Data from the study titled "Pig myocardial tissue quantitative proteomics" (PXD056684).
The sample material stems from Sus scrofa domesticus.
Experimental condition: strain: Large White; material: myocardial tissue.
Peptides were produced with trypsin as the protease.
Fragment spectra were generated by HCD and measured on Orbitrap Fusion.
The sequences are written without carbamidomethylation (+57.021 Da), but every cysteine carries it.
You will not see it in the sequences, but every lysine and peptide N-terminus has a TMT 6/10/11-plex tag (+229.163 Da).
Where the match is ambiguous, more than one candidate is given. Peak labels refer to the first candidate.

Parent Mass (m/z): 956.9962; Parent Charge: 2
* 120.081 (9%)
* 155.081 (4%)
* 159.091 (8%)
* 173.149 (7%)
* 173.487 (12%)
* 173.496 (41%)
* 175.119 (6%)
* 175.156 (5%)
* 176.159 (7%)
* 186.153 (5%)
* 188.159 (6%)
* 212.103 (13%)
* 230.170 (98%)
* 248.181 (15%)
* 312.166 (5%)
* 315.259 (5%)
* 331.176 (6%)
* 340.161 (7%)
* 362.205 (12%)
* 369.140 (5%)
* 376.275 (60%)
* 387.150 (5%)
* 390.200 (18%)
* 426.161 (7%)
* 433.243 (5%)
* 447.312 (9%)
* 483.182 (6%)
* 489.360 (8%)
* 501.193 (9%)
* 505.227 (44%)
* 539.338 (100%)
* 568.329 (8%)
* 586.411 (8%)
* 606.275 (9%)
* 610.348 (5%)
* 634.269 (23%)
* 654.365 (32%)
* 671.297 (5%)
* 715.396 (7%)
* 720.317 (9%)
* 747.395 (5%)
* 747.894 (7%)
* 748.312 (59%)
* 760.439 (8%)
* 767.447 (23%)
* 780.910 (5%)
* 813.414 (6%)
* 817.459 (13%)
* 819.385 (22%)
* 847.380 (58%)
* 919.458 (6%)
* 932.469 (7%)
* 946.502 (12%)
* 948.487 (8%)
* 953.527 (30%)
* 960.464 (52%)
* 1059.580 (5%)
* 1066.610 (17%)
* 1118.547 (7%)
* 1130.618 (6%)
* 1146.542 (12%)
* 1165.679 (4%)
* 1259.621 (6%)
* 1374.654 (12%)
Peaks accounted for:
- 376.275: y1 +K
- 539.338: y2 +Y
- 654.365: y3 +D
- 767.447: y4 +L
- 953.527: y5 +W
- 1066.610: y6 +L
- 1165.679: y7 +V
- 390.200: b1 +C
- 505.227: b2 +D
- 634.269: b3 +E
- 748.312: b4 +N
- 847.380: b5 +V
- 960.464: b6 +L
- 1146.542: b7 +W
- 1259.621: b8 +L
- 1374.654: b9 +D
- 362.205: a1
- 606.275: a3
- 720.317: a4
- 819.385: a5
- 932.469: a6
- 1118.547: a7
- 948.487: precursor-NH3++
- 159.091: imm. W
- 230.170: cleaved tag
Best match: CDENVLWLDYK - confident
Chemical formula: C81[13C]8H135N17[15N]2O25S | Calculated mass: 1911.9806 Da | Error: -1.5 ppm | Share of listed intensity explained: 70% | Bonds covered: 10 of 10 | Protein: Pyruvate kinase (PKM, A0A0B8S031) | Position in protein: 152-162 | Residues the ladder does not order: none